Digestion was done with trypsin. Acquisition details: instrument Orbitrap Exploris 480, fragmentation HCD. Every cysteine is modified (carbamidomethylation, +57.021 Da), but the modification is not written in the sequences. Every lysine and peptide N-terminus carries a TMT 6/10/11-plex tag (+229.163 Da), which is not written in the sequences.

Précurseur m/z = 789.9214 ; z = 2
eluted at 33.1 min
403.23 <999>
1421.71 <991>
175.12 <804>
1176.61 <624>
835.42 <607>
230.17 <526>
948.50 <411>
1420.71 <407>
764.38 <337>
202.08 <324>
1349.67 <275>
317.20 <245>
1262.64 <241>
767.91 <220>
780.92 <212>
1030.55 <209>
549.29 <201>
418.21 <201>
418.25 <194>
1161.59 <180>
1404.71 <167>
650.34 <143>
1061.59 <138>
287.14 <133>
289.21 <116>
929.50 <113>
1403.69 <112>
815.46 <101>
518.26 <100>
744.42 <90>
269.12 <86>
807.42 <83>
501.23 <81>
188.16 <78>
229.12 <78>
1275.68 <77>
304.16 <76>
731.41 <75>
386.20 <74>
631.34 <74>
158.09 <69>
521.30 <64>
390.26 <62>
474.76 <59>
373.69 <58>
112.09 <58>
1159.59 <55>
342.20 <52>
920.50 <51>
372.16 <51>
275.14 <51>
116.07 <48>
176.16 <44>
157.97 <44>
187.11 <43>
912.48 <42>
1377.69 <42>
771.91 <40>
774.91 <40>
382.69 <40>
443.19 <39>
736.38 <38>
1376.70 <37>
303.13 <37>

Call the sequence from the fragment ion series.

The 2+ precursor ion, m/z 789.9214, has neutral mass 1577.828 Da.

y series, C-terminal end first, starting from the mass of water plus a proton (19.018):
y1 175.12: +156.10 = R
y2 304.16: +129.04 = E
y3 403.23: +99.07 = V
y4 518.26: +115.03 = D
y5 631.34: +113.08 = L/I
y6 744.42: +113.08 = L/I
y7 815.46: +71.04 = A
y8 929.50: +114.04 = N
y9 1030.55: +101.05 = T
y10 1161.59: +131.04 = M
y11 1262.64: +101.05 = T
Step from the final y ion to the whole peptide (MH+): 316.20 = S with the terminal +229.16

b-ion ladder, read starting at the N-terminus, from a single proton (1.007):
b1 317.20: +316.19 = S with the terminal +229.16
b2 418.25: +101.05 = T
b3 549.29: +131.04 = M
b4 650.34: +101.05 = T
b5 764.38: +114.04 = N
b6 835.42: +71.04 = A
b7 948.50: +113.08 = L/I
b8 1061.59: +113.09 = L/I
b9 1176.61: +115.02 = D
b10 1275.68: +99.07 = V
The whole peptide (MH+ - H2O) lies 285.14 above the last b ion, matching maybe E + R, or V + W; order not shown

The sequence assigned to this spectrum is STMTNALLDVER, and its computed mass is 1577.829 Da. Note that the steps do not separate L from I.

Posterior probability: 99%
What each peak is: 175.12 is y1 +R, 304.16 is y2 +E, 403.23 is y3 +V, 518.26 is y4 +D, 631.34 is y5 +L, 744.42 is y6 +L, 815.46 is y7 +A, 929.50 is y8 +N, 1030.55 is y9 +T, 1161.59 is y10 +M, 1262.64 is y11 +T, 317.20 is b1 +S, 418.25 is b2 +T, 549.29 is b3 +M, 650.34 is b4 +T, 764.38 is b5 +N, 835.42 is b6 +A, 948.50 is b7 +L, 1061.59 is b8 +L, 1176.61 is b9 +D, 1275.68 is b10 +V, 158.09 is y1-NH3, 287.14 is y2-NH3, 386.20 is y3-NH3, 501.23 is y4-NH3, 912.48 is y8-NH3, 1159.59 is b9-NH3, 289.21 is a1, 390.26 is a2, 521.30 is a3, 736.38 is a5, 807.42 is a6, 920.50 is a7, 780.92 is prec-H2O^2, 229.12 is int. LD, 342.20 is int. LLD, 112.09 is immonium R-NH3, 230.17 is whole tag